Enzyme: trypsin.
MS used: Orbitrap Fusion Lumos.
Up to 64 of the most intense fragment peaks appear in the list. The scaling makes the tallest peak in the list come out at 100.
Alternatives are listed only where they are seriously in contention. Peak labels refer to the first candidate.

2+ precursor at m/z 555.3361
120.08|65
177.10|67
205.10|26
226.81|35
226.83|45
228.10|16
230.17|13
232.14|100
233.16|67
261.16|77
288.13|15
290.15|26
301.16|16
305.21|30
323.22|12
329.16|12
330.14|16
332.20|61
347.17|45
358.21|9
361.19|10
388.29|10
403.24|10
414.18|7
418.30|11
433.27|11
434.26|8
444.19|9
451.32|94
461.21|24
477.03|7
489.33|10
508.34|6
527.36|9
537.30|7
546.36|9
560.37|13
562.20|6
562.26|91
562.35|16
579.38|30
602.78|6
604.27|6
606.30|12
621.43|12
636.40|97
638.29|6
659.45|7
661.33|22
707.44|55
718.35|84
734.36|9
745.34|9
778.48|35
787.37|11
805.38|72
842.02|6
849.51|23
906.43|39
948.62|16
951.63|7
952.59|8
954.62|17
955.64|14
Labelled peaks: y1 (451.32) | y2 (579.38) | y3 (636.40) | y4 (707.44) | y5 (778.48) | y6 (849.51) | b2 (261.16) | b3 (332.20) | b4 (403.24) | y2-NH3 (562.35) | a2 (233.16) | internal-FAA (290.15) | internal-FAAA (361.19) | imm F (120.08) | intact tag (305.21)
First choice: LFAAAGQK[TMTpro] (confident, 99%)
Formula: C45[13C]7H85N11[15N]2O13
Error: +1.0 ppm
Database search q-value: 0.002
Measured neutral mass: 1108.658 Da
Residues whose order the peaks leave open: L1-F2